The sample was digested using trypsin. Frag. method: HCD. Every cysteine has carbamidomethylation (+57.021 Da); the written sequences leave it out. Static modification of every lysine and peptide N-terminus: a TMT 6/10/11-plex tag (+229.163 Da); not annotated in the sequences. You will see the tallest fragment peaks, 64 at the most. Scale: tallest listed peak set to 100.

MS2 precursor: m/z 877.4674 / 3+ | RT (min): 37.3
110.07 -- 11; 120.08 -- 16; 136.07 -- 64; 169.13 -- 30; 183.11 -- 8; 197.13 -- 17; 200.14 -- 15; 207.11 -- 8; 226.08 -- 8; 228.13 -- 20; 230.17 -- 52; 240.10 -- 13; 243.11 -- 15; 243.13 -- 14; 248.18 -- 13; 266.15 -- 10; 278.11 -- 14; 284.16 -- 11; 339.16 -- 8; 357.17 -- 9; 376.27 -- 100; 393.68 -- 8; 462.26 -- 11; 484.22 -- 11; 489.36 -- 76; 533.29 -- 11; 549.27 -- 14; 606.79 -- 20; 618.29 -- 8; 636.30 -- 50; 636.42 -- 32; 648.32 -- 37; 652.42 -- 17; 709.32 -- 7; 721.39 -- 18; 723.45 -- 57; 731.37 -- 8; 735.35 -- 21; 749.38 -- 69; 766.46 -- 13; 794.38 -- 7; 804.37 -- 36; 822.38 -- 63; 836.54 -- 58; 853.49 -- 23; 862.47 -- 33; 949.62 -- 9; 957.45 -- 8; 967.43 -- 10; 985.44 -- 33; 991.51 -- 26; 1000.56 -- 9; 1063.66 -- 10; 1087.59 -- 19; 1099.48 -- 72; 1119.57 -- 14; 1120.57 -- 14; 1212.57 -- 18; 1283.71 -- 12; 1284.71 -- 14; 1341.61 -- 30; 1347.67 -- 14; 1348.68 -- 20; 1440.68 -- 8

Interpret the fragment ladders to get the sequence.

With m/z 877.4674 and charge 3+, the precursor has a neutral mass of 2629.380 Da.

y fragments, read from the C-terminus, starting with one water and one proton (19.018):
y1 376.27: +357.25 = K(+229.16)
y2 489.36: +113.09 = L/I
y3 652.42: +163.06 = Y
y4 766.46: +114.04 = N
y5 853.49: +87.03 = S
y6 1000.56: +147.07 = F
y7 1087.59: +87.03 = S
y9 1283.71: +196.12 = a gap that may be P + V (this step gives no order)
How far from the last y ion to MH+? 1346.68 = a gap, left open

The b ions, taken from the N-terminus, build up from a proton (1.007):
b 549.27: +548.26 = a gap, left open
b 636.30: +87.03 = S
b 749.38: +113.08 = L/I
b 862.47: +113.09 = L/I
b 991.51: +129.04 = E
b 1119.57: +128.06 = Q
b 1347.67: +228.10 = a gap that may be D + L/I, or E + V, or M + P, or N + N (this step gives no order)

What the steps support is <gap 548.26>SLLEQ<gap 228.10><gap 196.12>SFSNYLK; they leave the rest open. L stands for leucine or isoleucine, which have the same mass.

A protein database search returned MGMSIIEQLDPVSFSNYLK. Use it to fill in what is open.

548.26 = (tmt)-MGM (calculated 548.265)
228.10 = LD (calculated 228.111)
196.12 = PV (calculated 196.121)
Total: 2629.390 Da calculated, 2629.380 Da from the precursor.

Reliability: 99%
Peak assignments: 376.27 is y1 | 489.36 is y2 | 652.42 is y3 | 766.46 is y4 | 853.49 is y5 | 1000.56 is y6 | 1087.59 is y7 | 1283.71 is y9 | 549.27 is b3 | 636.30 is b4 | 749.38 is b5 | 862.47 is b6 | 991.51 is b7 | 1119.57 is b8 | 1347.67 is b10 | 618.29 is b4-H2O | 731.37 is b5-H2O | 721.39 is a5 | 266.15 is internal PVS-H2O | 284.16 is internal PVS | 357.17 is internal QLD | 120.08 is F immonium | 136.07 is Y immonium | 230.17 is cleaved tag | 1120.57 is b8 M+1 | 1284.71 is y9 M+1 | 1348.68 is b10 M+1